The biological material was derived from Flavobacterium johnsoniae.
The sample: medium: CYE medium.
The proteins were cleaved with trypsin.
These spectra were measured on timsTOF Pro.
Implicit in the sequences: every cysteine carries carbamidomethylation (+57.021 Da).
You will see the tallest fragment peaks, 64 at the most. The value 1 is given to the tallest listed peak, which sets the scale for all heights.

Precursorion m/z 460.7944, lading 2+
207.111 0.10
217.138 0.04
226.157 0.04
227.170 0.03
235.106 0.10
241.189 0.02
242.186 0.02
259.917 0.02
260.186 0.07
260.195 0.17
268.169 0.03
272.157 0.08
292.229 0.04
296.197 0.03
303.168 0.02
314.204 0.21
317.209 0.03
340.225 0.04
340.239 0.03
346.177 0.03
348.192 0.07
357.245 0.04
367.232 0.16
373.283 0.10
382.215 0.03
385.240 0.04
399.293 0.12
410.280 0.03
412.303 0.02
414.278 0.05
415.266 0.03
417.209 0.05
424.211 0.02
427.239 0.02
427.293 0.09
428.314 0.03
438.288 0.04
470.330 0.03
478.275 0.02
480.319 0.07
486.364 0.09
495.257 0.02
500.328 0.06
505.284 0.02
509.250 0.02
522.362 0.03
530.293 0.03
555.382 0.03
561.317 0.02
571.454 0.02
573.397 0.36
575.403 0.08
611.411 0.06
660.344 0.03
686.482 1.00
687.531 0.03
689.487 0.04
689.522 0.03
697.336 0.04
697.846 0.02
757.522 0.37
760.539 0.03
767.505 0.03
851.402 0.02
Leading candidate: YALSLILK 99%
Mods: none
Monoisotopic mass: 919.5743 Da
Share of listed intensity explained: 54%
Protein: Susd and RagB outer membrane lipoprotein (SAMN05444388_10227, A0A1M5IBB6)
Protein positions: 134-141
Species: Flavobacterium johnsoniae
Observed mass: 919.574 Da
Termini: one end was not made by the enzyme
Stretches of unproven order: L7-K8
Interpreted peaks:
207.111 0.10 a2
217.138 0.04 ?
226.157 0.04 ?
227.170 0.03 ?
235.106 0.10 b2
241.189 0.02 ?
242.186 0.02 y2-H2O
259.917 0.02 ?
260.186 0.07 ?
260.195 0.17 y2
268.169 0.03 ?
272.157 0.08 ?
292.229 0.04 ?
296.197 0.03 ?
303.168 0.02 ?
314.204 0.21 ?
317.209 0.03 ?
340.225 0.04 ?
340.239 0.03 ?
346.177 0.03 ?
348.192 0.07 b3
357.245 0.04 ?
367.232 0.16 ?
373.283 0.10 y3
382.215 0.03 ?
385.240 0.04 ?
399.293 0.12 ?
410.280 0.03 ?
412.303 0.02 ?
414.278 0.05 ?
415.266 0.03 ?
417.209 0.05 b4-H2O
424.211 0.02 ?
427.239 0.02 ?
427.293 0.09 internal LSLI
428.314 0.03 ?
438.288 0.04 ?
470.330 0.03 ?
478.275 0.02 ?
480.319 0.07 ?
486.364 0.09 y4
495.257 0.02 ?
500.328 0.06 ?
505.284 0.02 ?
509.250 0.02 ?
522.362 0.03 ?
530.293 0.03 b5-H2O
555.382 0.03 y5-H2O
561.317 0.02 ?
571.454 0.02 ?
573.397 0.36 y5
575.403 0.08 ?
611.411 0.06 ?
660.344 0.03 ?
686.482 1.00 y6
687.531 0.03 ?
689.487 0.04 ?
689.522 0.03 ?
697.336 0.04 ?
697.846 0.02 ?
757.522 0.37 y7
760.539 0.03 ?
767.505 0.03 ?
851.402 0.02 ?